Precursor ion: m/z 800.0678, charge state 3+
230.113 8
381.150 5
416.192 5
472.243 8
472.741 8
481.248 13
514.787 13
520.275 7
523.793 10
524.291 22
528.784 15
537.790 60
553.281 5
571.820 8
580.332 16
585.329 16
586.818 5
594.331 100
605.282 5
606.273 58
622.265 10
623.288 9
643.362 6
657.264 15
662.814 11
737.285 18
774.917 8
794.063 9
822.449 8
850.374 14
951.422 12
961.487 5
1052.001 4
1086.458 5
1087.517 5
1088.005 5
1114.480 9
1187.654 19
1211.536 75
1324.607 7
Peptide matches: {"EHNNKPQLIIPYTLDANDM(ox)R": "almost certain"}
Elemental formula: C103H164N30O34S | Calculated mass: 2397.1747 Da | Explained intensity: 79% | Order not shown by the fragments: E1-N3, N4-K5, P6-L8, A16-R20
Peak labels:
230.113 8 ?
381.150 5 b3+
416.192 5 b7-NH3++
472.243 8 b8-H2O++
472.741 8 b8-NH3++
481.248 13 b8++
514.787 13 ?
520.275 7 ?
523.793 10 ?
524.291 22 ?
528.784 15 b9-H2O++
537.790 60 b9++
553.281 5 ?
571.820 8 ?
580.332 16 ?
585.329 16 b10-H2O++
586.818 5 ?
594.331 100 b10++
605.282 5 b5-H2O+
606.273 58 y10++
622.265 10 y5+
623.288 9 b5+
643.362 6 ?
657.264 15 ?
662.814 11 y11++
737.285 18 y6+
774.917 8 b13++
794.063 9 p-H2O+++
822.449 8 b14-H2O++
850.374 14 y7+
951.422 12 y8+
961.487 5 b8+
1052.001 4 ?
1086.458 5 ?
1087.517 5 ?
1088.005 5 ?
1114.480 9 y9+
1187.654 19 b10+
1211.536 75 y10+
1324.607 7 y11+

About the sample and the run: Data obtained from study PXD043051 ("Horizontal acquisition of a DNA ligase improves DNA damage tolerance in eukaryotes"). Organism: Adineta vaga. Conditions of this sample: material: whole animal soluble protein extract. Enzymatic digestion was performed using trypsin. Acquisition instrument: timsTOF Pro.